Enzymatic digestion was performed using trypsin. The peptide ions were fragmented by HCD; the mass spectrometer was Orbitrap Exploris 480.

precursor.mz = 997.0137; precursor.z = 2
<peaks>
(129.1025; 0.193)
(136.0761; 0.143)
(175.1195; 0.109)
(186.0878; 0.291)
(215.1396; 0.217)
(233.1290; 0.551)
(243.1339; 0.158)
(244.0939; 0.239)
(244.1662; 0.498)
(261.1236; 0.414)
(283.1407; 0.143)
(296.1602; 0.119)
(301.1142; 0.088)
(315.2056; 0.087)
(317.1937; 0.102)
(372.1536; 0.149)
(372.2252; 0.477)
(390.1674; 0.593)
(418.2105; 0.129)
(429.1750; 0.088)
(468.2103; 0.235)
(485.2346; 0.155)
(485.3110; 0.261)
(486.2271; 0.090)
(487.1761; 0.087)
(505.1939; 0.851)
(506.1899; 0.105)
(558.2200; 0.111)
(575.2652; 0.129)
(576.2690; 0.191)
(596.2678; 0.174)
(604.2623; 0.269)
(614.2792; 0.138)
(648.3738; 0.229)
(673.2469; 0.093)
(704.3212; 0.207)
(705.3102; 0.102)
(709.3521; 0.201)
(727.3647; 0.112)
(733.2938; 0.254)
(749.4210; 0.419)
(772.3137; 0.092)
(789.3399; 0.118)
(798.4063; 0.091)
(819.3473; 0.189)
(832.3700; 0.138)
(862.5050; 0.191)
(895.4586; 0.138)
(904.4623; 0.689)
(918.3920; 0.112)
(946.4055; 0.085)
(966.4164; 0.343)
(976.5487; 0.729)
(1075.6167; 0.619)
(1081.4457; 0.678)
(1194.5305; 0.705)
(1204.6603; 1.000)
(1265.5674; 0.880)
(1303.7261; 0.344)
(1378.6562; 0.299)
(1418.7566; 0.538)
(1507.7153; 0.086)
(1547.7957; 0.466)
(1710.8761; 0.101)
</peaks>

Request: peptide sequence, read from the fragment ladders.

Precursor neutral mass is 1992.013 Da (m/z 997.0137, charge state 2+).

y ladder from the C-terminus, baseline water + proton = 19.018:
y2 244.1662: +225.1484 = a gap that could be K + P
y3 315.2056: +71.0394 = A
y4 372.2252: +57.0196 = G
y5 485.3110: +113.0858 = L/I
y6 648.3738: +163.0628 = Y
y7 749.4210: +101.0472 = T
y8 862.5050: +113.0840 = L/I
y9 976.5487: +114.0437 = N
y10 1075.6167: +99.0680 = V
y11 1204.6603: +129.0436 = E
y12 1303.7261: +99.0658 = V
y13 1418.7566: +115.0305 = D
y14 1547.7957: +129.0391 = E
y15 1710.8761: +163.0804 = Y
From the final y ion to the whole peptide (MH+): 282.14 = a gap, not read here

Stepping through the b ions from the N-terminus, beginning from a proton (1.007):
b2 186.0878: +185.0805 = a gap that could be A + N, or G + Q
b3 283.1407: +97.0529 = P
b? 789.3399: +506.1992 = a gap, not read here
b? 918.3920: +129.0521 = E

So far the sequence reads (185.0805 Da)PYEDVEVNLTYLGA(225.1484 Da), with masses in place of the unread parts. Mass does not tell L from I, so L stands for either.

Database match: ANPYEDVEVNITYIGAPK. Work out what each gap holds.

The gap of 185.0805 is AN, calculated 185.080.
The gap of 225.1484 is PK, calculated 225.148.
Calculated mass 1991.984 Da; observed 1992.013 Da.

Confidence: 90%
Annotation:
129.10  y1-H2O
136.08  Y immonium
186.09  b2
215.14  int IT
233.13  int PY-CO
244.17  y2
261.12  int PY
283.14  b3
315.21  y3
372.15  int PYE-H2O
372.23  y4
390.17  int PYE
429.18  b4-NH3
485.31  y5
505.19  int PYED
558.22  b5-NH3
604.26  int PYEDV
648.37  y6
673.25  b6-NH3
749.42  y7
772.31  b7-NH3
789.34  b7
862.51  y8
895.46  y16-H2O 2+
904.46  y16 2+
918.39  b8
976.55  y9
1075.62  y10
1204.66  y11
1303.73  y12
1418.76  y13
1547.80  y14
1710.88  y15
Probably mixed in: ELAGDQLALDFDEEEAAR (2+, m/z 996.46): y1 175.12, b2 243.13, y3 317.19, b6 614.28, y6 704.32, b7 727.36, b8 798.41, y7 819.35, y8 966.42, y9 1081.45, y10 1194.53, y11 1265.57, y12 1378.66